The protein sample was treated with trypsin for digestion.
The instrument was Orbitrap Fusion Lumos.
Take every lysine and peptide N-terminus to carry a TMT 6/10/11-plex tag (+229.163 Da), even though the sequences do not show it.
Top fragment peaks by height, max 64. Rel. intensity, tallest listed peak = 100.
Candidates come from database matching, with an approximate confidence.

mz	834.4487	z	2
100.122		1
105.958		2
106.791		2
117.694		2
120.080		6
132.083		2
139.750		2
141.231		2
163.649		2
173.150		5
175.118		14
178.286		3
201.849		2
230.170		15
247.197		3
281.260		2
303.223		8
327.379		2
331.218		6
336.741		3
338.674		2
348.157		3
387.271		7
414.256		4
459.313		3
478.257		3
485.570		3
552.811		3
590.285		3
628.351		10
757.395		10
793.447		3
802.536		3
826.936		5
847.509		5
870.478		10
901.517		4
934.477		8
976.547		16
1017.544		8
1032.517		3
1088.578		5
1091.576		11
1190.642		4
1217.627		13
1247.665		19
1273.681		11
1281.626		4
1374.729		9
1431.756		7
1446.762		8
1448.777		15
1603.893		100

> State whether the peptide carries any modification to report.
Yes, the following: oxidation on M2.

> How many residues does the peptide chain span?
Its length is 12 residues.

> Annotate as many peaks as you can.
mz,ion
120.080,immonium F
175.118,y1+
230.170,whole tag
303.223,a1+
331.218,b1+
348.157,int(FAE)
387.271,y3+
414.256,b2-CH4SO+
478.257,b2+
628.351,b4-CH4SO+
757.395,b5-CH4SO+
847.509,y7+
870.478,b6-CH4SO+
934.477,b6+
976.547,y8+
1017.544,b7-CH4SO+
1088.578,b8-CH4SO+
1091.576,y9+
1190.642,y10+
1217.627,b9-CH4SO+
1273.681,y11-CH4SO+
1281.626,b9+

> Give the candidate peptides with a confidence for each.
TM[Oxidation]VDELFAEIVR
Est. probability: 0.99

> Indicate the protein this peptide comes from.
Ras-related protein Rap-2 (RAP2A, A0A8C0SWH1), residues 151 to 162.

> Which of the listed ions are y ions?
y1, y3, y7, y8, y9 and y10.

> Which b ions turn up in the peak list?
b1, b2, b6 and b9.